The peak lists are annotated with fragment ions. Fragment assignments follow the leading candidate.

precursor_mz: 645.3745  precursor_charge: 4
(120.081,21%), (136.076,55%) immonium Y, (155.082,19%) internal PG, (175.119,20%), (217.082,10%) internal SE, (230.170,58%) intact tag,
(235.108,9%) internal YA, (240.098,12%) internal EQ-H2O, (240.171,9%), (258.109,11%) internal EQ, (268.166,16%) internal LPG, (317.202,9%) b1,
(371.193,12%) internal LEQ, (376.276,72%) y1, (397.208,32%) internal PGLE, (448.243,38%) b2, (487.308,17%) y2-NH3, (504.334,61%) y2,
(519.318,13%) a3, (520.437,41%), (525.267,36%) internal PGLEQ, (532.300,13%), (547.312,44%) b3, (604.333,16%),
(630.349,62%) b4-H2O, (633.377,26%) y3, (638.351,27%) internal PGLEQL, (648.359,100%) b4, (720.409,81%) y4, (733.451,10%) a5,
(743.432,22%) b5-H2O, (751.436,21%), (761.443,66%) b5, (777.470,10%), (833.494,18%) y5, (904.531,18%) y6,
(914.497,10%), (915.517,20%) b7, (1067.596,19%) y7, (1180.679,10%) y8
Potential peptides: {"[+229.1629]-SMVTLPGLEQLIYAISEQK[+229.1629]": 0.99}
Theoretical neutral mass: 2577.4494 Da | Mass error: +7.6 ppm | Backbone bonds with an ion: 14 of 18 | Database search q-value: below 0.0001 | Residues whose order the peaks leave open: P6-G7, L8-L11

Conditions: The origin of the sample is Synechococcus elongatus PCC 7942 = FACHB-805. The sample: strain: PCC 7942; method: TMT labelling, nanoLC-MS/MS Q Exactive HF-X, HCD DDA; mixed conditions: uninduced, 2 h induced, 4 h induced degron system (3 replicates each). Proteins were subjected to digestion with trypsin.